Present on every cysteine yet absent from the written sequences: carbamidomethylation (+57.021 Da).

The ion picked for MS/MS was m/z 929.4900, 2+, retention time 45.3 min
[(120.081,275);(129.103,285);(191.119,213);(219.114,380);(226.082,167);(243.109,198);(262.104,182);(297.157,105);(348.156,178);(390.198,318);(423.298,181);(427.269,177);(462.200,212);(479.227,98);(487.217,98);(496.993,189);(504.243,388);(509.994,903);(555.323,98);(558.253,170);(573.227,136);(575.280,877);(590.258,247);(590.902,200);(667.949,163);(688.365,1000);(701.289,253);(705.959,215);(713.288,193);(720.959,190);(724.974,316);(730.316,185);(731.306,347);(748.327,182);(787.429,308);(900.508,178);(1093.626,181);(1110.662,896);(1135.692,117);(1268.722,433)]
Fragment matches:
  120.081 immonium F
  191.119 a(2)
  219.114 b(2)
  243.109 int NQ
  262.104 y(2)
  348.156 b(3)
  390.198 y(3)
  423.298 int PLLV
  427.269 int IANK
  462.200 b(4)
  487.217 y(4)-17
  504.243 y(4)
  558.253 y(5)-17
  573.227 b(5)-17
  575.280 y(5)
  590.258 b(5)
  688.365 y(6)
  730.316 b(7)-18
  731.306 b(7)-17
  748.327 b(7)
  787.429 y(7)
  900.508 y(8)
  1093.626 y(10)-17
  1110.662 y(10)
  1268.722 y(12)
Ranked matches:
- FAENQGTPLLVIANKQD [confident]
Modifications: none | Chemical formula: C82H132N22O27 | Mass error: +1.2 ppm | Share of listed intensity explained: 69% | Precursor neutral mass: 1856.965 Da | Order not shown by the fragments: F1-A2, G6-T7, P8-L9, Q16-D17

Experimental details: Sampled organism(s): Homo sapiens. Dissociation method: HCD.